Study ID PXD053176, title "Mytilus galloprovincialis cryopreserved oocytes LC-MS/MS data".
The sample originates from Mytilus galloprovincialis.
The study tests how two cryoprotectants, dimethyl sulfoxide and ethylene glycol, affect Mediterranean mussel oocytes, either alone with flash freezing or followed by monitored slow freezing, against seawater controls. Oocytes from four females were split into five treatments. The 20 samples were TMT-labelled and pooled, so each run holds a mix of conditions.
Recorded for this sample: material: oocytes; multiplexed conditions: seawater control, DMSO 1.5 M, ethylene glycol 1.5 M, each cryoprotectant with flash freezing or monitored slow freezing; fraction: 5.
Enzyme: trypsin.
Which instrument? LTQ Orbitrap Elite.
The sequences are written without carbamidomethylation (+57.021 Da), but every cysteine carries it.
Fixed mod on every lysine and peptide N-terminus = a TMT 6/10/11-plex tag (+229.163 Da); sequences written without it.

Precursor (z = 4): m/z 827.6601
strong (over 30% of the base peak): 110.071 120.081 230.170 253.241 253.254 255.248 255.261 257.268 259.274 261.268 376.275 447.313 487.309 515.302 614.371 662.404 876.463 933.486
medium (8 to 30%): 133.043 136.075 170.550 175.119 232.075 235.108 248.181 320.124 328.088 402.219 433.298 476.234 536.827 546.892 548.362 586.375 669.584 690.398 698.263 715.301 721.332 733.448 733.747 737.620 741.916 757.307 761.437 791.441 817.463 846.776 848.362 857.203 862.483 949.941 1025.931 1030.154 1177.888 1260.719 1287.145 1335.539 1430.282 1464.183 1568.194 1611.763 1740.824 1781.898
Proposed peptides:
- DGIVFDGLTDAYDHIHMGVCAENTAK, probability 0.99
Theoretical neutral mass: 3306.6055 Da | Mass error: +1.8 ppm | Backbone bonds with an ion: 13 of 25 | Order not fixed by the main ion series: D1-G2, L8-D13, H14-C20
Peak assignments:
  376.275 y1
  447.313 y2
  548.362 y3
  662.404 y4
  791.441 y5
  862.483 y6
  402.219 b2
  515.302 b3
  614.371 b4
  761.437 b5
  876.463 b6
  933.486 b7
  1611.763 b13
  487.309 a3
  586.375 a4
  733.448 a5
  232.075 int CA
  235.108 int AY
  320.124 int FDG
  110.071 imm H
  120.081 imm F
  133.043 imm C(cam)
  136.075 imm Y
  230.170 intact tag